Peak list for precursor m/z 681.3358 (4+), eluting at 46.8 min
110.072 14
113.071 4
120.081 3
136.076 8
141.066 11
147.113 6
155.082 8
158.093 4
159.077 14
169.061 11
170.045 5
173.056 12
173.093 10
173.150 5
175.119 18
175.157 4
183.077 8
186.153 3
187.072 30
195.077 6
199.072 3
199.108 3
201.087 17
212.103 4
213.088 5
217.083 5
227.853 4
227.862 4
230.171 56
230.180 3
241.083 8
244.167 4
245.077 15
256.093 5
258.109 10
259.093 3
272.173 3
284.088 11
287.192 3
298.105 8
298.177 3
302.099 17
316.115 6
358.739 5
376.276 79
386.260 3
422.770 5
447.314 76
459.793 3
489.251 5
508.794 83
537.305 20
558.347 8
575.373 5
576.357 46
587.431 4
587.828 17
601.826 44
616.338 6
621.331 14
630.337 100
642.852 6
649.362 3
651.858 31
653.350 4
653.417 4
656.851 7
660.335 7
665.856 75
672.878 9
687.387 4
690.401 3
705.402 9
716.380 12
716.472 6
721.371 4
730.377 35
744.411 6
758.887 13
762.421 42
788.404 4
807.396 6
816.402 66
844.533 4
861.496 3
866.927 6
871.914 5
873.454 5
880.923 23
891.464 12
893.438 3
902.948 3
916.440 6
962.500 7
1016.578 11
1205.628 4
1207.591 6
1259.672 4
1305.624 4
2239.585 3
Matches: {"[+229.1629]-K[+229.1629]EGAGDGEGAEGDEAEGEEAK[+229.1629]": "high"}
Mods: a TMT 6/10/11-plex tag on the N-terminus, a TMT 6/10/11-plex tag on K1 and a TMT 6/10/11-plex tag on K21 | Chemical formula: C103[13C]12H183N26[15N]3O46 | Share of listed intensity explained: 78% | Bonds covered: 18 of 20 | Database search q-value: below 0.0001 | Observed mass: 2721.314 Da
Assignments: internal EG-CO (159.077), internal EG-H2O (169.061), internal GD (173.056), internal AE-CO (173.093), internal AE-H2O (183.077), internal EG (187.072), internal AE (201.087), internal DE-CO (217.083), tag ion (230.171), internal EE-H2O (241.083), internal DE (245.077), internal EGA (258.109), internal EE (259.093), internal DGE-H2O (284.088), internal DEA-H2O (298.105), internal DGE (302.099), internal DEA (316.115), b2++ (358.739), y1+ (376.276), b4++ (422.770), y2+ (447.314), b6++ (508.794), b7++ (537.305), y3-H2O+ (558.347), y3+ (576.357), b1+ (587.431), b8++ (601.826), b9-H2O++ (621.331), b9++ (630.337), b10-H2O++ (656.851), b10++ (665.856), y4-H2O+ (687.387), y4+ (705.402), b2+ (716.472), b11-H2O++ (721.371), b11++ (730.377), y5-H2O+ (744.411), b12++ (758.887), y5+ (762.421), b13-H2O++ (807.396), b13++ (816.402), b4+ (844.533), b14-H2O++ (871.914), y6-H2O+ (873.454), b14++ (880.923), y6+ (891.464), b15++ (916.440), y7+ (962.500), b6+ (1016.578), b9+ (1259.672)

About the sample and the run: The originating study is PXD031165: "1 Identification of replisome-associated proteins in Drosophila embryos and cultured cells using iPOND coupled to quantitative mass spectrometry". Biological source: Drosophila melanogaster. Recorded for this sample: extract: iPOND streptavidin pull-down of EdU-labelled nascent chromatin; multiplexed conditions: EdU pulse and thymidine chase replicates. Digestion protease: trypsin. Precursors were fragmented using HCD.